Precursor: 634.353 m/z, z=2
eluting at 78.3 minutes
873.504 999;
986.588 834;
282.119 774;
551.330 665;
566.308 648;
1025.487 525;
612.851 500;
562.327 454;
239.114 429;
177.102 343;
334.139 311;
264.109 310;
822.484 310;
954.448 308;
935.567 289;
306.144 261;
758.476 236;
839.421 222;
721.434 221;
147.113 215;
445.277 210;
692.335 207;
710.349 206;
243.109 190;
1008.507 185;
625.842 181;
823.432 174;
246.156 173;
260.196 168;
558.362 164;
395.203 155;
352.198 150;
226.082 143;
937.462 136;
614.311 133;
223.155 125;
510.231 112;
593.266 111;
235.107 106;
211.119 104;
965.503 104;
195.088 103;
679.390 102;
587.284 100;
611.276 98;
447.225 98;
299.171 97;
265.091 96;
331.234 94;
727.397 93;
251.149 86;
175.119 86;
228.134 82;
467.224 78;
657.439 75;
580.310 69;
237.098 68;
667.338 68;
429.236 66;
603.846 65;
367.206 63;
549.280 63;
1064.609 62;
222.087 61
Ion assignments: {"147.113": "y1", "260.196": "y2", "331.234": "y3", "445.277": "y4", "558.362": "y5", "758.476": "y7", "873.504": "y8", "986.588": "y9", "562.327": "y10 2+", "282.119": "b2", "395.203": "b3", "510.231": "b4", "611.276": "b5", "306.144": "b5 2+", "710.349": "b6", "823.432": "b7", "937.462": "b8", "1008.507": "b9", "264.109": "b2-H2O", "593.266": "b5-H2O", "692.335": "b6-H2O", "367.206": "a3", "625.842": "p-NH3 2+", "223.155": "int HI-CO", "228.134": "int IN", "251.149": "int HI", "299.171": "int INA", "429.236": "int IDTV", "467.224": "int HIDT"}
Proposed peptides:
* (carb)-THIDTVINALK (confident)
Chemical formula: C55H94N16O18
Calculated monoisotopic mass: 1266.6932 Da
Intensity explained: 49%
Cleavages seen: 10 of 10
Source protein: AP-2 complex subunit alpha-1 (AP2A1, O95782)
Protein positions: 368-378
Protein's organism: Homo sapiens
Neutral mass: 1266.691 Da
Residues the ladder does not order: none
Probable co-eluting peptide: NQADC(cam)IPFFR (2+, m/z 634.30): y1 175.119, b2 243.109, y4 566.308, y5 679.390, y6 839.421, y7 954.448, y8 1025.487

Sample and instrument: Taxonomy: Homo sapiens. Sample details: strain: NB4; material: cells; medium: RPMI-1640; method: label-free nanoLC-MS/MS, Q Exactive, Top10 HCD. Protein cleavage by trypsin. Frag. method: HCD.